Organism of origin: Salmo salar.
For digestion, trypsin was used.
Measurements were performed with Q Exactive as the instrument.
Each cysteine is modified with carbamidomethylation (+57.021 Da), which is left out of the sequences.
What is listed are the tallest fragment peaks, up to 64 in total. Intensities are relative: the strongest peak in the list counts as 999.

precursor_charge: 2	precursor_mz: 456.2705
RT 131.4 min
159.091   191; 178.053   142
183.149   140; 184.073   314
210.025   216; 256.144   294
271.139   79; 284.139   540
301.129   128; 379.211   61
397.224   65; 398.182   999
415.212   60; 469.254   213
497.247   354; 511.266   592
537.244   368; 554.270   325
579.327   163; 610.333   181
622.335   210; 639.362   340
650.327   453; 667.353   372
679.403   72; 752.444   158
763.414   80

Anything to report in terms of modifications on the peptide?
Negative.

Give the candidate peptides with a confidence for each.
LPWNVGLL - 95%

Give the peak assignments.
| m/z | ion |
|---|---|
| 398.18 | int. PWN |
| 511.27 | b4 |
| 650.33 | b6-NH3 |
| 667.35 | b6 |
| 497.25 | int. PWNV |
| 639.36 | a6 |
| 554.27 | int. PWNVG |
| 159.09 | immonium W |
| 610.33 | b5 |
| 183.15 | a2 |
| 763.41 | b7-NH3 |
| 271.14 | int. NVG |
| 397.22 | b3 |
| 379.21 | b3-H2O |

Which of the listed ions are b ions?
b3, b4, b5 and b6.

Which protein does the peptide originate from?
Complement component C9 (c9, A0A1S3LT49), residues 200 to 207.